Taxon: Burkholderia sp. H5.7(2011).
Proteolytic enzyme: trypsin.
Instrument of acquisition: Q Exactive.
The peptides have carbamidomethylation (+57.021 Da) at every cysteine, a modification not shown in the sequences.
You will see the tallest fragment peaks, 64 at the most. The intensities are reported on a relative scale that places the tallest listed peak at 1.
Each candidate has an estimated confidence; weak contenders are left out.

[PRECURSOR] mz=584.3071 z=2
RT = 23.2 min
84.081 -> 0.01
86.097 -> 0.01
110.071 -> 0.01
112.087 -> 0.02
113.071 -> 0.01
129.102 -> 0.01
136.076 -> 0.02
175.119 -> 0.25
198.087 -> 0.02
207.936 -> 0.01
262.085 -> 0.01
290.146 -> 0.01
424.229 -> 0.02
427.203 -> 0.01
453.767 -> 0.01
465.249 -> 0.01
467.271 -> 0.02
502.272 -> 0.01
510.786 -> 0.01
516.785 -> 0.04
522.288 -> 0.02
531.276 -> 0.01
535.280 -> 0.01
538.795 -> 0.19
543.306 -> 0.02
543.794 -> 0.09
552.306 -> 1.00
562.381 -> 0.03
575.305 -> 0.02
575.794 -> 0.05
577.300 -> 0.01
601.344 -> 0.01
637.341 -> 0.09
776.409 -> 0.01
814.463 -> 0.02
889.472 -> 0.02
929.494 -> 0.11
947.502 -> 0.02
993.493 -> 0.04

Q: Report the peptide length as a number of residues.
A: Residue count: 9.

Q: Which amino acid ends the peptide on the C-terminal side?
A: Arginine, i.e. R.

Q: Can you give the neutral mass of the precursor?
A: (m/z − 1.00728) × 2 = 1166.600 Da.

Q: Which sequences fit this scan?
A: {"M[+15.9949]NLRPLHDR": 0.99}

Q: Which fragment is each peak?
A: 86.097 = L/I immonium, 110.071 = H immonium, 112.087 = R-NH3 immonium, 175.119 = y1, 198.087 = b2-CH4SO, 262.085 = b2, 290.146 = y2, 427.203 = y3, 453.767 = y7++, 467.271 = b4-CH4SO, 502.272 = y8-NH3++, 510.786 = y8++, 552.306 = precursor-CH4SO++, 575.305 = precursor-H2O++, 575.794 = precursor-NH3++, 637.341 = y5, 776.409 = y6-NH3, 814.463 = b7-CH4SO, 929.494 = b8-CH4SO, 993.493 = b8

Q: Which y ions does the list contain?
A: y1, y2, y3, y5, y7 and y8.

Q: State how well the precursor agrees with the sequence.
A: Error +1.5 ppm vs. calculated m/z 584.3062.

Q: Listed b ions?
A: b2 and b8.

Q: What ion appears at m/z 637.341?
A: mz=637.341; ion=y5; description=the last 5 residues (PLHDR), charge 1+